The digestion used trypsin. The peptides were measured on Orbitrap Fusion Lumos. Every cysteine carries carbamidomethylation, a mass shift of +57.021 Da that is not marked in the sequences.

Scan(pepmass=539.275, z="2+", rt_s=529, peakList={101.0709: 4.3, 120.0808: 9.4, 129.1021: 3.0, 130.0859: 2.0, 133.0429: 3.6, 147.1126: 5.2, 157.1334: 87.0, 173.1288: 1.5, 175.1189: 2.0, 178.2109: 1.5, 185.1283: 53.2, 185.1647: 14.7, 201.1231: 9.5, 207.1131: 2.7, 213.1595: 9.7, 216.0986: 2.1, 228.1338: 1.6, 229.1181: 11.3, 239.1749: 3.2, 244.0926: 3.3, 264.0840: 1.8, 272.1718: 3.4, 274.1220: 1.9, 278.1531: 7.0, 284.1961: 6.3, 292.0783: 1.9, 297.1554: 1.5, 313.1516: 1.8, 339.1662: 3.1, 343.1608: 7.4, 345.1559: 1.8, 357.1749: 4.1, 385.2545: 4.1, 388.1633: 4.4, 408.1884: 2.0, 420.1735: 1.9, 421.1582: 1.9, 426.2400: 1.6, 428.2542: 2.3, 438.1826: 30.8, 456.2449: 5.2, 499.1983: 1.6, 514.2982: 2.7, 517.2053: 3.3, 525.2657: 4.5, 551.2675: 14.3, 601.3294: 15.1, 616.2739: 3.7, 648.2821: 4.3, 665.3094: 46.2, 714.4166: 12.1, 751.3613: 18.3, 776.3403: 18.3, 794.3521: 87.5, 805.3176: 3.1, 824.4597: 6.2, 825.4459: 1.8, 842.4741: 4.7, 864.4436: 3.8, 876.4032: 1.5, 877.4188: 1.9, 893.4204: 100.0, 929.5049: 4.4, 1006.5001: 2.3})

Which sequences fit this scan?
ALVENLCMK [near certain]

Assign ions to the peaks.
147.1126: y1, 278.1531: y2, 438.1826: y3, 551.2675: y4, 665.3094: y5, 794.3521: y6, 893.4204: y7, 1006.5001: y8, 185.1283: b2, 284.1961: b3, 129.1021: y1-H2O, 130.0859: y1-NH3, 420.1735: y3-H2O, 421.1582: y3-NH3, 648.2821: y5-NH3, 776.3403: y6-H2O, 157.1334: a2, 185.1647: LV-CO internal, 201.1231: VE-CO internal, 213.1595: LV internal, 216.0986: EN-CO internal, 228.1338: NL internal, 229.1181: VE internal, 244.0926: EN internal, 264.0840: CM-CO internal, 274.1220: LC internal, 292.0783: CM internal, 339.1662: ENL-H2O internal, 343.1608: VEN internal, 357.1749: ENL internal, 388.1633: NLC internal, 456.2449: LVEN internal, 517.2053: ENLC internal, 133.0429: immonium C(cam)

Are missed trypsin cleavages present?
It has none.